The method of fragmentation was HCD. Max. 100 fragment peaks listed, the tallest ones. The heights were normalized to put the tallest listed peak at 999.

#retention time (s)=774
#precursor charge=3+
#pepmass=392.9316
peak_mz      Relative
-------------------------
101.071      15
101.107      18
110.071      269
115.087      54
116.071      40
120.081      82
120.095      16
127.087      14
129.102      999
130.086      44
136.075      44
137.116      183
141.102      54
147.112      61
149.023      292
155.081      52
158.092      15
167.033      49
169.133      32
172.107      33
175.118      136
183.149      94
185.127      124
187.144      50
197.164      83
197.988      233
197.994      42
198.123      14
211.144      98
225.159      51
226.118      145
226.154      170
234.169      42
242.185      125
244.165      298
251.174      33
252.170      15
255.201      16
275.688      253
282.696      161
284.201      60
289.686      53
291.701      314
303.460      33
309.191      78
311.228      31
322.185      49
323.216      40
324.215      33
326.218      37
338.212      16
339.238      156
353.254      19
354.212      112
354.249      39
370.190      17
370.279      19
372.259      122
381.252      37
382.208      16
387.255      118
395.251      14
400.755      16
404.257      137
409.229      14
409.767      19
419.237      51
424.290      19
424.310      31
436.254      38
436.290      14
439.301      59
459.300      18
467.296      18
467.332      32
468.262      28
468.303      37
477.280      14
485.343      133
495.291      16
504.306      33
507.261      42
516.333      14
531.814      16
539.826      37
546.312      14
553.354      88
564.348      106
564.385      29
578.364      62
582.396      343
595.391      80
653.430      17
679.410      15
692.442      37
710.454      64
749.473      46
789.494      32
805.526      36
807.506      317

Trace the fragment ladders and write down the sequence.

For the precursor at m/z 392.9316 in charge state 3+, the neutral mass is 1175.773 Da.

Series: y; read from: C-terminus; start: water plus a proton (19.018):
y1 147.112: +128.094 = K
y2 244.165: +97.053 = P
y3 372.259: +128.094 = K
y4 485.343: +113.084 = L/I
y5 582.396: +97.053 = P
y6 653.430: +71.034 = A
y7 710.454: +57.024 = G
y8 807.506: +97.052 = P
Whole peptide (MH+) minus the last y ion: 369.27 = a gap, left open

Start at 1.007 (a proton) and follow the b series from the N-terminus:
b2 242.185: +241.178 = perhaps K + L/I (order unknown)
b3 370.279: +128.094 = K
b4 467.332: +97.053 = P
b? 595.391: +128.059 = perhaps Q, or A + G (order unknown)
b? 692.442: +97.051 = P
b? 805.526: +113.084 = L/I
Subtract the last b ion from the whole peptide (MH+, less water): 353.24 = a gap, left open

Partial sequence: [gap 241.178]KPGAPLKPK. I and L are not distinguished.

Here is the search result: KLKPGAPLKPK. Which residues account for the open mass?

241.178: KL, 241.179 by calculation
Calculated mass 1175.775 Da; observed 1175.773 Da.

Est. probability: 0.99
Annotated peaks: [(129.10, "y1-H2O"), (582.40, "y5"), (807.51, "y8"), (291.70, "y5²⁺"), (244.17, "y2"), (226.15, "y2-H2O"), (339.24, "int. LKP"), (226.12, "int. PGA"), (404.26, "y8²⁺"), (485.34, "y4"), (242.19, "b2"), (372.26, "y3"), (387.26, "precursor-NH3³⁺"), (354.21, "int. KPGA"), (564.35, "int. PGAPLK"), (595.39, "b6"), (710.45, "y7"), (578.36, "b6-NH3"), (147.11, "y1"), (289.69, "b6-NH3²⁺"), (225.16, "b2-NH3"), (130.09, "y1-NH3"), (234.17, "b4²⁺"), (354.25, "y3-H2O"), (436.25, "int. PGAPL"), (692.44, "b7"), (468.30, "y9²⁺"), (805.53, "b8"), (467.33, "b4"), (353.25, "b3-NH3"), (370.28, "b3"), (101.11, "a1"), (653.43, "y6"), (338.21, "b7-NH3²⁺"), (516.33, "y10-NH3²⁺"), (436.29, "int. PLKP")]